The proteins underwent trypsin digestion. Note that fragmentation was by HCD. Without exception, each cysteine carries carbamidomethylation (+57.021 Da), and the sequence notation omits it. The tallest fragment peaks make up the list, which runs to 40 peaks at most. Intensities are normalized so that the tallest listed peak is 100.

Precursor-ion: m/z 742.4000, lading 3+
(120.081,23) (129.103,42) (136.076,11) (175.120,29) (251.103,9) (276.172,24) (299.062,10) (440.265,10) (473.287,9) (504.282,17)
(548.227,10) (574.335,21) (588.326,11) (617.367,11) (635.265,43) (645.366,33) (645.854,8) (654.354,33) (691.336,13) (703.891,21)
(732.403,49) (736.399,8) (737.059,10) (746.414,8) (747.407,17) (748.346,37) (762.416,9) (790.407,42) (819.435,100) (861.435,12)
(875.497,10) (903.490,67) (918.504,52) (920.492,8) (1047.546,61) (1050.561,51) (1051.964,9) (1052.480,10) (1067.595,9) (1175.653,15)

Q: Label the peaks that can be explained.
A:
120.081  immonium F
175.120  y1
276.172  int(FK)
473.287  y4
504.282  int(FKEV)
574.335  y5
588.326  y11^2+
645.366  y6
654.354  b11^2+
691.336  b6
703.891  b12^2+
732.403  y7
736.399  p-H2O^3+
747.407  b13^2+
762.416  a7
790.407  b7
819.435  y8
875.497  a8
903.490  b8
918.504  y9
1047.546  y10
1050.561  b9
1175.653  y11

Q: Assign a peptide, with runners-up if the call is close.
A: MRGQAFVIFKEVSSATNALR - 99%

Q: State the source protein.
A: U1 small nuclear ribonucleoprotein A (SNRPA, P09012), residues 51 to 70.

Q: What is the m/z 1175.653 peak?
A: The peak at m/z 1175.653 is the ion y11, which here means the last 11 residues (KEVSSATNALR), charge 1+.

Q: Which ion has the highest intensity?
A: The peak at m/z 819.435 comes from y8, that is, the last 8 residues (SSATNALR), charge 1+.

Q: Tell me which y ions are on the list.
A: y1, y4, y5, y6, y7, y8, y9, y10 and y11.